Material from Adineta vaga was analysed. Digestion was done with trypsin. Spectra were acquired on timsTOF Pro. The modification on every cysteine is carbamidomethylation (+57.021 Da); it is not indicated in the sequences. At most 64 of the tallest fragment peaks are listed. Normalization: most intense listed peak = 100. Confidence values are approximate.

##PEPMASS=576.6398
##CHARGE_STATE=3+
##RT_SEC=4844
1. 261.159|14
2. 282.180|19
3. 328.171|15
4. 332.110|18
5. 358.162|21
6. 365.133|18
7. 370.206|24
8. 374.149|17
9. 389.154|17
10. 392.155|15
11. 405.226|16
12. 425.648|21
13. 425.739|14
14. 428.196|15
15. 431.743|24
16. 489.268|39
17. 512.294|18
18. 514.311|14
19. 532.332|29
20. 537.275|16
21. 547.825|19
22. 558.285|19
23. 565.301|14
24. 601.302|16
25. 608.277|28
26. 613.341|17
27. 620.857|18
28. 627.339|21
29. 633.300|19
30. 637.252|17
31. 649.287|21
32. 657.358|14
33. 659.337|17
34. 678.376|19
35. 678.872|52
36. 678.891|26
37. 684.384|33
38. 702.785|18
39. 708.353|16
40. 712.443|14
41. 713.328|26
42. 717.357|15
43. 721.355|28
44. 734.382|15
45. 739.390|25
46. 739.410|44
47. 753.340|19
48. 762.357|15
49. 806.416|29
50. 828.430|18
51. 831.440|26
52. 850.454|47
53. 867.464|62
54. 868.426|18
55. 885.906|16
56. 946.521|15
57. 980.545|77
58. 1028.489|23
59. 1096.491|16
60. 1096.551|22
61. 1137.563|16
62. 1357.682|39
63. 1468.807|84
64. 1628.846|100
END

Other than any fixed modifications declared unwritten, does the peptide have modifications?
Nope.

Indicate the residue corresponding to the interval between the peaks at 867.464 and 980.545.
The two peaks differ by 113.081; this matches leucine or isoleucine (L/I), residue mass 113.084.

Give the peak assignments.
489.268 y4; 739.410 y6 +HI; 370.206 y6++; 867.464 y7 +Q; 980.545 y8 +L; 620.857 y10++ +FL; 678.376 y11++ +D; 1468.807 y12 +I; 1628.846 y13 +C; 850.454 y7-NH3; 806.416 y13-NH3++

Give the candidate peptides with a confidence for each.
{"VCIDFLLQHINDIK": "90%"}

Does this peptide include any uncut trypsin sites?
None.